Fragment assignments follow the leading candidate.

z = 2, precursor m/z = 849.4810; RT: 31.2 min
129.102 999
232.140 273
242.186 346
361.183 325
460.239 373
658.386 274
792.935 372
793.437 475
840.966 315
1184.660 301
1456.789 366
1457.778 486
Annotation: 232.140 (y(2)), 361.183 (y(3)), 658.386 (y(6)), 1184.660 (y(11)), 792.935 (y(15)^2), 242.186 (b(2)), 840.966 (p-NH3^2), 793.437 (y(15)^2 13C)
Rank 1: LKGNTGENLLALLEGR, probability 90%
PTMs: none
Chemical formula: C73H128N22O24
Monoisotopic mass: 1696.9472 Da
Share of listed intensity explained: 55%
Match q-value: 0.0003
Taxon: Escherichia coli
Residues the ladder does not order: G3-T5, G6-L10, A11-L13, G15-R16

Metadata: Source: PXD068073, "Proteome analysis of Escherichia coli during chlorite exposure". The biological material was derived from Escherichia coli. Proteins were proteolysed with trypsin. Measured on Orbitrap Astral.